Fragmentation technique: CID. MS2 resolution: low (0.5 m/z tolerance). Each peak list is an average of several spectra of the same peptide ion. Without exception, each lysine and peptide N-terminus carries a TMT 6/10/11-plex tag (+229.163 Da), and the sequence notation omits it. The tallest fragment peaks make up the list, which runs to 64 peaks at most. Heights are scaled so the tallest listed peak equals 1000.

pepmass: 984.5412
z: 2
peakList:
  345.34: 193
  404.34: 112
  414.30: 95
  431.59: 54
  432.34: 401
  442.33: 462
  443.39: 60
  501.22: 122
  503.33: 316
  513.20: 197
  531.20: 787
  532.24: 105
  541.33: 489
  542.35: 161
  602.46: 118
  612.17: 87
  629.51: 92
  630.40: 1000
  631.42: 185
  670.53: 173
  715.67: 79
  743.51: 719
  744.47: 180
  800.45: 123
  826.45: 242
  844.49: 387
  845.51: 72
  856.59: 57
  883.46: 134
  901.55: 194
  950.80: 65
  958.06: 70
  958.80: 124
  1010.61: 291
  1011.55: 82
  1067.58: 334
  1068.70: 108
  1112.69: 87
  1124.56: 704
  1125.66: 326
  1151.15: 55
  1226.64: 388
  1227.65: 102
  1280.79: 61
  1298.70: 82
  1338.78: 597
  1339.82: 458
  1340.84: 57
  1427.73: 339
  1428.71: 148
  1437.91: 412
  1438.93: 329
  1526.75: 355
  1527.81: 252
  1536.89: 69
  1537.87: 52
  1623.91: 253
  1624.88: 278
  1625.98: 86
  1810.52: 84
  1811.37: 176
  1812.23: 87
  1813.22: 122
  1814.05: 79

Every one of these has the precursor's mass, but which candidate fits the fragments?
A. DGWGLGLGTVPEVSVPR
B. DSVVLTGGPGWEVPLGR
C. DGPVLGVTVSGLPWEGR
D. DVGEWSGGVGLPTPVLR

Answer: B
Matches (b and y ions) = 2 for A, 23 for B, 6 for C and 5 for D.

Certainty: 99%
Assignments: {"y3+ or b1+": 345.34, "a2+": 404.34, "b2-H2O+": 414.30, "b2+": 432.34, "y4+": 442.33, "y4+ isotope": 443.39, "a3+": 503.33, "b3-H2O+": 513.20, "b3+": 531.20, "b3+ isotope": 532.24, "y5+": 541.33, "y5+ isotope": 542.35, "a4+": 602.46, "b4+": 630.40, "b4+ isotope": 631.42, "y6+": 670.53, "a5+": 715.67, "b5+": 743.51, "b5+ isotope": 744.47, "b6-H2O+": 826.45, "b6+": 844.49, "b6+ isotope": 845.51, "y7+": 856.59, "b7-H2O+": 883.46, "b7+": 901.55, "y9+": 1010.61, "y9+ isotope": 1011.55, "y10+": 1067.58, "y10+ isotope": 1068.70, "b10+": 1112.69, "y11+": 1124.56, "y11+ isotope": 1125.66, "b11-H2O+": 1280.79, "b11+": 1298.70, "y13+": 1338.78, "y13+ isotope": 1339.82, "b12+": 1427.73, "b12+ isotope": 1428.71, "y14+": 1437.91, "y14+ isotope": 1438.93, "b13+": 1526.75, "b13+ isotope": 1527.81, "y15+": 1536.89, "y15+ isotope": 1537.87, "y16+ or b14+": 1623.91}